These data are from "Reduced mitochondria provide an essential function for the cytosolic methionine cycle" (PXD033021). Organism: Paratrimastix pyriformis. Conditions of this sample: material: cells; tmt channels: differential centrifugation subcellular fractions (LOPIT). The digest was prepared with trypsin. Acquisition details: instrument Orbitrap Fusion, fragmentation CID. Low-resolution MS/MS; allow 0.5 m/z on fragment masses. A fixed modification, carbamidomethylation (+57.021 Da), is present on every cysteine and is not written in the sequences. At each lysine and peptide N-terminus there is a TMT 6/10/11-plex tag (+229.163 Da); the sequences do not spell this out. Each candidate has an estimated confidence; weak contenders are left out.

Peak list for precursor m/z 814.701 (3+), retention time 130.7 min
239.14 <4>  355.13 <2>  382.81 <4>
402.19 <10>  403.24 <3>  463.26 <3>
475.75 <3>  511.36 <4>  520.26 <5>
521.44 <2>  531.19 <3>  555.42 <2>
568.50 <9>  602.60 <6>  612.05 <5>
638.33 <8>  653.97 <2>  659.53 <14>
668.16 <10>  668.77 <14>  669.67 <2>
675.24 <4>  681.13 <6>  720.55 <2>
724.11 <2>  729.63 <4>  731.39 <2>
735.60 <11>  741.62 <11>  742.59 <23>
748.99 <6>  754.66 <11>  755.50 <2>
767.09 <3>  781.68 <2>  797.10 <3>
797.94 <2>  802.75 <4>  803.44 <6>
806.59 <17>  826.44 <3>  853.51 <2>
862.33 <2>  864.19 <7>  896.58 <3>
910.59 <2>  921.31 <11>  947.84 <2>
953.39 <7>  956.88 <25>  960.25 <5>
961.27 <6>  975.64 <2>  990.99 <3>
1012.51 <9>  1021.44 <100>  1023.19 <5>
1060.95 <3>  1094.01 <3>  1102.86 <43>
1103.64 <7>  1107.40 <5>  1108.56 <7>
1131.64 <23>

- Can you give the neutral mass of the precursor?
  Evaluating 3 × (m/z − 1.00728) gives 2441.081 Da.

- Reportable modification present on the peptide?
  None.

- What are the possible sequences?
  DGHGPAWANSLFEDNAEYGY
Assignment confidence: 99%

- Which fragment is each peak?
  y2	239.14
y4	531.19
y8	960.25
y9	1107.40
b9²⁺	568.50
b11²⁺	668.77
b12²⁺	741.62
b13²⁺	806.59
b15²⁺	921.31
b16²⁺	956.88
b18²⁺	1102.86
b11-H2O²⁺	659.53
y3 or b2	402.19

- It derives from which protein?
  pyruvate dehydrogenase (NADP(+)) (B0F472), residues 864 to 883 (other genes whose proteins hold it: 1).

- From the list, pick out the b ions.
  b9, b11, b12, b13, b15, b16 and b18.

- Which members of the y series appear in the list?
  y2, y4, y8 and y9.

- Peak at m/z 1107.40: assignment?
  The ion y9 accounts for m/z 1107.40: the last 9 residues (FEDNAEYGY), charge 1+.